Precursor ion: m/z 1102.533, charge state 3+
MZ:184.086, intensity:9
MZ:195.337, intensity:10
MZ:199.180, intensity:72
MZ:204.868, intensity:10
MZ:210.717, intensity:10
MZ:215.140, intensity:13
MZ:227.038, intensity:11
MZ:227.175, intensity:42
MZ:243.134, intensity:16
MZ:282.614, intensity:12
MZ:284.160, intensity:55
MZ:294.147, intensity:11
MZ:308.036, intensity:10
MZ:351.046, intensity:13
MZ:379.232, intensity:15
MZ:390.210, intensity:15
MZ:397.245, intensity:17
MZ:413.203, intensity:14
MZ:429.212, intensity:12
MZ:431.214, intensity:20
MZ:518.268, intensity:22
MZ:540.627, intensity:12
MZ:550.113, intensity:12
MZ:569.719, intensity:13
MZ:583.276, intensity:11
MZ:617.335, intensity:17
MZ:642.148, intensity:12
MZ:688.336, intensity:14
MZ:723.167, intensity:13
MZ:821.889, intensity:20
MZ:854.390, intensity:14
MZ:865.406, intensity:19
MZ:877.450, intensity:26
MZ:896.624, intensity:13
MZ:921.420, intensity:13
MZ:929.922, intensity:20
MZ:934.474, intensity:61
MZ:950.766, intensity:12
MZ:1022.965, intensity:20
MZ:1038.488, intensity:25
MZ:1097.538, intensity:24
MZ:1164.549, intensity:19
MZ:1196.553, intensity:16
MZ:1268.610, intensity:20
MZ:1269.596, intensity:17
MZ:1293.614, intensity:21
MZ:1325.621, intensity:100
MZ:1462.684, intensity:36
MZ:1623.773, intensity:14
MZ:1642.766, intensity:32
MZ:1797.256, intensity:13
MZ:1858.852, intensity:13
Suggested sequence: LISTLEWAGIIADESPM(ox)HGGNYGPYVQSQR 90%
Elemental formula: C146H221N39O47S | Calculated mass: 3304.5823 Da | Cleavages seen: 11 of 29 | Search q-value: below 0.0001 | Taxon: Chlorobaculum tepidum
Matched peaks: 390.21 -> y3, 518.27 -> y4, 617.34 -> y5, 877.45 -> y7, 934.47 -> y8, 1097.54 -> y9, 1268.61 -> y11, 1325.62 -> y12, 1462.68 -> y13, 1196.55 -> y22^2, 227.18 -> b2, 1642.77 -> y15-CH4SO, 1858.85 -> y17-CH4SO, 1164.55 -> y22-CH4SO^2, 397.25 -> b4-H2O, 199.18 -> a2, 215.14 -> int TL, 243.13 -> int LE, 429.21 -> int LEW, 431.21 -> int STLE

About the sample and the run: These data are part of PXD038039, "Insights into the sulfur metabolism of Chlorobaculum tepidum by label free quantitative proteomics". organism=Chlorobaculum tepidum TLS. Sample conditions: material: whole cell lysate; time: 40 hours post incubation. Digestion: trypsin. The peptide ions were fragmented by HCD.